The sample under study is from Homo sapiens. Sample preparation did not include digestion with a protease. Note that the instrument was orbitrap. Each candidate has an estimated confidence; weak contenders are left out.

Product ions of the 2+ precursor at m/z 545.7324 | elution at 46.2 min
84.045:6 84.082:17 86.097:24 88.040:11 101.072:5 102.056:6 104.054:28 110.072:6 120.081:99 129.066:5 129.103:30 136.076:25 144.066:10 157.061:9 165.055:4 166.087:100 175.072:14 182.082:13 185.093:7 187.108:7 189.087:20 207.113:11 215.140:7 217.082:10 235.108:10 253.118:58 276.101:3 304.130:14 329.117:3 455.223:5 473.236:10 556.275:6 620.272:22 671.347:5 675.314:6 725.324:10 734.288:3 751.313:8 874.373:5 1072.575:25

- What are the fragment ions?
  [(84.045, "imm Q-NH3"), (84.082, "imm K-NH3"), (88.040, "a1"), (101.072, "imm Q"), (104.054, "imm M"), (120.081, "imm F"), (157.061, "int(SS-H2O)"), (166.087, "y1"), (175.072, "int(SS)"), (189.087, "a2"), (217.082, "b2"), (235.108, "y2-H2O"), (253.118, "y2"), (276.101, "int(QM[+15.9949])"), (455.223, "b4-H2O"), (473.236, "b4"), (556.275, "b5-CH4SO"), (620.272, "b5"), (734.288, "b6-NH3"), (751.313, "b6"), (874.373, "y7")]

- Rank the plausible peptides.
  DTKQM[+15.9949]MSSF (0.95)

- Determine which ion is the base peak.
  m/z 166.087 corresponds to y1, i.e. the last residue (F), charge 1+.